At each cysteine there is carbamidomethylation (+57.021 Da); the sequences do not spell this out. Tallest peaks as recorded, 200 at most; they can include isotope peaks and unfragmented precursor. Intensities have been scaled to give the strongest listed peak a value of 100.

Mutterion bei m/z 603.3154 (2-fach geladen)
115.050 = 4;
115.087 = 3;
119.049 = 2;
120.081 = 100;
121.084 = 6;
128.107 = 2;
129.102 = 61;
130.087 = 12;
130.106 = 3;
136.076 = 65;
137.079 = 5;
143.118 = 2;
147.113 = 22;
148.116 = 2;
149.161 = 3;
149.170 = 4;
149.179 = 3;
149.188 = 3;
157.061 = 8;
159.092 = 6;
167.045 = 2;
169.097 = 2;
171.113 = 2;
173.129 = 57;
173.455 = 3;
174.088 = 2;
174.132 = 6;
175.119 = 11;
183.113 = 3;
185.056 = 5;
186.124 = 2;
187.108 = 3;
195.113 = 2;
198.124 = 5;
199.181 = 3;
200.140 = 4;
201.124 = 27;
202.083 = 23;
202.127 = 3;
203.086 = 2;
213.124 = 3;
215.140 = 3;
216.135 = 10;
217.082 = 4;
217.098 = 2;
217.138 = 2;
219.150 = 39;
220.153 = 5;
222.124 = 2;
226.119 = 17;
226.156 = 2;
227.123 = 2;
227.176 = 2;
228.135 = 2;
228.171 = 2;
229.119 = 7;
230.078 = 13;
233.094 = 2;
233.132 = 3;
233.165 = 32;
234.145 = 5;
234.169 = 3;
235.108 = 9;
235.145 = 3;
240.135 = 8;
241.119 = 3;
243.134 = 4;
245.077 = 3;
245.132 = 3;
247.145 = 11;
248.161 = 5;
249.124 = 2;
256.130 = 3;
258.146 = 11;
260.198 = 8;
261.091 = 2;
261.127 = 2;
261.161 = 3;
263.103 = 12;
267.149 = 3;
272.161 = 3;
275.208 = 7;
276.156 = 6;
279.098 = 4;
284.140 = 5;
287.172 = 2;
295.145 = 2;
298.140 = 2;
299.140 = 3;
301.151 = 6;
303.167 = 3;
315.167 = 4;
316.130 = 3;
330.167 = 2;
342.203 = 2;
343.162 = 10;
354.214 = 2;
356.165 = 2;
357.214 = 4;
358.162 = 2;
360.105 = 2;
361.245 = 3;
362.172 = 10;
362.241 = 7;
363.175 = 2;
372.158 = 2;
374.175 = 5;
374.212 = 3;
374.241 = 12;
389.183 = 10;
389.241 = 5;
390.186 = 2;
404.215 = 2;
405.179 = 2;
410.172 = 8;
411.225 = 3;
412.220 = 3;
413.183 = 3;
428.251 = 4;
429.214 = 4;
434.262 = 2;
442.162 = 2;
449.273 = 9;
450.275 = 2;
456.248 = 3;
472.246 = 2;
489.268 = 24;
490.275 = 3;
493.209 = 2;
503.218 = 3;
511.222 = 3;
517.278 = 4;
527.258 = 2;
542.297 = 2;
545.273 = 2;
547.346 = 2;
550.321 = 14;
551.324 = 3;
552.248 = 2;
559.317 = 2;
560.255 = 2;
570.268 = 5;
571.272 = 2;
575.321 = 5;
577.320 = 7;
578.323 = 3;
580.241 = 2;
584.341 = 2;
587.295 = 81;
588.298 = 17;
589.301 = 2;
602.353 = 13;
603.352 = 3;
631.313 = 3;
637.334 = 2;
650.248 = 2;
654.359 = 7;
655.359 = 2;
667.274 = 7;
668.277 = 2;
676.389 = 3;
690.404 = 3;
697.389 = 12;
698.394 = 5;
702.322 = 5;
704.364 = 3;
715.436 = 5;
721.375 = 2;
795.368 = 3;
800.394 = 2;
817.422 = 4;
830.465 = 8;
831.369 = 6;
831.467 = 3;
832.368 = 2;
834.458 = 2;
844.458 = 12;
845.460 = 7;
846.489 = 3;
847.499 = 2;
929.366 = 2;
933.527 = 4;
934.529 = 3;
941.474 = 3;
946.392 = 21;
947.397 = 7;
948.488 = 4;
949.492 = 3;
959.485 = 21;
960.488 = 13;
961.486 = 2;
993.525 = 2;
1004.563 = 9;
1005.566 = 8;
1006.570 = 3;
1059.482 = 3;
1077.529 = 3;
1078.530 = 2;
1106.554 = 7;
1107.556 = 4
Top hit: VFDFFTSSKK [very strong, 99%]
Chemical formula: C58H84N12O16; Calculated mass: 1204.6128 Da; Bonds covered: 9 of 9; Precursor neutral mass: 1204.616 Da; Order taken from the database: none
What each peak is: 120.081: Imm-F, 121.084: Imm-F 13C, 129.102: y1-H2O, 130.087: y1-NH3, 130.106: y1-H2O 13C, 147.113: y1, 148.116: y1 13C, 219.150: a2, 220.153: a2 13C, 247.145: b2, 267.149: y5-NH3^2, 275.208: y2, 303.167: int SSK, 362.172: b3, 362.241: y3, 363.175: b3 13C, 404.215: int TSSK, 410.172: int FDF, 449.273: y4, 450.275: y4 13C, 511.222: int DFFT, 545.273: y9-NH3^2, 550.321: y5, 551.324: y5 13C, 697.389: y6, 698.394: y6 13C, 844.458: y7, 845.460: y7 13C, 941.474: y8-H2O, 959.485: y8, 960.488: y8 13C, 961.486: y8 13C2, 1106.554: y9, 1107.556: y9 13C

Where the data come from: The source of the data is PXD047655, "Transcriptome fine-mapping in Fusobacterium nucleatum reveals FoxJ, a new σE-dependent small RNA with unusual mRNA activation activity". The sample material stems from Fusobacterium nucleatum subsp. nucleatum ATCC 23726. Sample conditions: strain: ATCC 23726; material: cells; genome: NZ_CP028109.1. Digestion: trypsin. Mass spectrometer: Orbitrap Fusion. Fragmentation method: HCD.